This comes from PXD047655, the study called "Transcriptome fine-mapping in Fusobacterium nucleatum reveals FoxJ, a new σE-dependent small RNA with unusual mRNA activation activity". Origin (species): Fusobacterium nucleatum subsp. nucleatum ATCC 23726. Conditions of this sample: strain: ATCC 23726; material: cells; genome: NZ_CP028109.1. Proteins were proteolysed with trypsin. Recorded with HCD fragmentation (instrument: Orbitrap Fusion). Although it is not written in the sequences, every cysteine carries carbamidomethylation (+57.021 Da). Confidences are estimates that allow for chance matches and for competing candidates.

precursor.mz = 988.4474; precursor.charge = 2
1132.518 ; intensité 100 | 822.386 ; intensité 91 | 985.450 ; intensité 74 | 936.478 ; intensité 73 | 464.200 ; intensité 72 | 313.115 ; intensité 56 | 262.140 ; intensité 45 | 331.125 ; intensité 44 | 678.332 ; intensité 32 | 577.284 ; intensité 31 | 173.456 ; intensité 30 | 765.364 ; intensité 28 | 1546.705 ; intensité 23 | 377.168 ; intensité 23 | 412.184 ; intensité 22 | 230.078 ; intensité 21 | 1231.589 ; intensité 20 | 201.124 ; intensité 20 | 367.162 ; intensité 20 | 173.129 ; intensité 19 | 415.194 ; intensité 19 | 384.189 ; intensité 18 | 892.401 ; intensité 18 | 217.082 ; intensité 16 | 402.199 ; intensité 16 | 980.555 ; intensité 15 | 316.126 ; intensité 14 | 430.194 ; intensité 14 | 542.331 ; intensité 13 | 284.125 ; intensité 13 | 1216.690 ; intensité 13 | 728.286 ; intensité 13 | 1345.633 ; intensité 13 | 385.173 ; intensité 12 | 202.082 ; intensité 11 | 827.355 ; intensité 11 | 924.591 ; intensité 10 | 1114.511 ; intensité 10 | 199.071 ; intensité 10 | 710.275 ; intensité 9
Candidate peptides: {"GGDTVSNNVFYGSTLSDDK": "secure, 99%"}
Mods: none
Elemental formula: C83H126N22O34
Calculated mass: 1974.8807 Da
Mass error: -0.2 ppm
Explained intensity: 78%
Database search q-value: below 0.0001
Protein match: site-specific DNA-methyltransferase (adenine-specific) (hsdM, D5RDS5)
Position in protein: 282-300
Observed mass: 1974.880 Da
Residues the ladder does not order: G1-D3, S6-N7, D18-K19
Peak assignments: 1132.518 = y10, 822.386 = y8, 985.450 = y9, 464.200 = y4, 313.115 = b4-H2O, 262.140 = y2, 331.125 = b4, 678.332 = y6, 577.284 = y5, 765.364 = y7, 1546.705 = y14, 377.168 = y3, 412.184 = b5-H2O, 230.078 = b3, 1231.589 = y11, 201.124 = int TV, 173.129 = int TV-CO, 415.194 = int VSNN, 217.082 = int DT, 402.199 = a5, 316.126 = int SNN, 430.194 = b5, 728.286 = b8-NH3, 1345.633 = y12, 202.082 = a3, 827.355 = b9-NH3, 1114.511 = y10-H2O, 199.071 = int DT-H2O